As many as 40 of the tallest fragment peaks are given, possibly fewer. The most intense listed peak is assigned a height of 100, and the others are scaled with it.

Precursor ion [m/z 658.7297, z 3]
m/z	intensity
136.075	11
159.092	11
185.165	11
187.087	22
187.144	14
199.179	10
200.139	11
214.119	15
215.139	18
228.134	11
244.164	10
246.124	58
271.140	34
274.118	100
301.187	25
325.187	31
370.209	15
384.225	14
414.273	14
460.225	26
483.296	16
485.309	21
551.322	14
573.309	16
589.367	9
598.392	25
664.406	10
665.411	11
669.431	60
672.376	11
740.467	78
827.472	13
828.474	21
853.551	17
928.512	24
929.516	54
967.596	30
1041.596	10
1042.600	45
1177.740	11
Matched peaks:
b2: 214.12
y2: 244.16
b3: 271.14
y3: 301.19
PLN internal: 325.19
b4: 370.21
NGVI internal: 384.23
y4: 414.27
b5: 483.30
y5: 485.31
y12 2+: 589.37
y6: 598.39
y7: 669.43
y8: 740.47
y9: 853.55
y10: 967.60
y12: 1177.74
First choice: VNGVIINSPLNLAAIALGPK (secure, 99%)
PTMs: none
Elemental formula: C90H156N24O25
Precursor mass error: -0.0 ppm
Share of listed intensity explained: 44%
Bonds covered: 14 of 19
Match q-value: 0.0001
Protein: Uncharacterized protein (PSYICH_LOCUS5185, A0A9P0CKU1)
Protein positions: 232-251
Protein's organism: Psylliodes chrysocephalus
Apparently also in the isolation window: SWITYISGFLK (2+, m/z 657.86): b2 274.12, y5 551.32, y6 664.41, y7 827.47, y8 928.51, y9 1041.60

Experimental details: Sample species: Psylliodes chrysocephalus. The sample: material: whole body, adult females (pool of 4). Proteolysis was carried out with trypsin. Fragmentation was carried out by HCD, with Q Exactive as the instrument.